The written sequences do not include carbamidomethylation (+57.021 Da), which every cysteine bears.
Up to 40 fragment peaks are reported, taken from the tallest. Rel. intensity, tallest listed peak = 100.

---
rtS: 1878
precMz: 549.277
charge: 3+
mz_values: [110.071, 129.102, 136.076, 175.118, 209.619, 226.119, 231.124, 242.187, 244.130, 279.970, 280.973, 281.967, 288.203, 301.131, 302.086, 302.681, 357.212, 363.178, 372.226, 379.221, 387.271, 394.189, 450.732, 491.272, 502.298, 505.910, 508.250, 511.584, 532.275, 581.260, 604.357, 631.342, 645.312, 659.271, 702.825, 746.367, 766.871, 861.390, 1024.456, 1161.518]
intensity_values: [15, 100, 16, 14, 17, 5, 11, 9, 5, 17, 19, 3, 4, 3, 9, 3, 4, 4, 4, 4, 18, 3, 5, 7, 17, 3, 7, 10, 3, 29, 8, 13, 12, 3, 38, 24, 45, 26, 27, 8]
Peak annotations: y1 +R = 175.118; y2 +I = 288.203; y3 +V = 387.271; y4 +D = 502.298; y5 +E = 631.342; y6 +D = 746.367; y7 +N(+0.98) = 861.390; y8 +Y = 1024.456; y9 +H = 1161.518; y9++ = 581.260; y10++ +K = 645.312; y11++ +D = 702.825; y12++ +K = 766.871; y12+++ = 511.584; b2 +IK = 242.187; b3 +D = 357.212; b7++ = 450.732; b8++ +D = 508.250; b5-H2O = 604.357; b5-H2O++ = 302.681; int. KD = 244.130; int. HY = 301.131; int. KDK = 372.226; imm. H = 110.071; imm. Y = 136.076
Proposed sequence: IKDKHYN(+0.98)DEDVIR [99%]
PTMs: deamidation on N7; Chemical formula: C71H112N20O25; Share of listed intensity explained: 64%; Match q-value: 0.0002; Observed mass: 1644.809 Da

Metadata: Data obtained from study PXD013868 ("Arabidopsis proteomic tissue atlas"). Species: Arabidopsis thaliana. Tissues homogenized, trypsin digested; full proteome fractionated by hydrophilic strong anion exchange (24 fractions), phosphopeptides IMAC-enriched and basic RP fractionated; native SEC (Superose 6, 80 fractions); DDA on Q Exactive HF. The sample: strain: Columbia-0; genotype: wild type. Digest: trypsin. Recorded with HCD fragmentation (instrument: Q Exactive HF).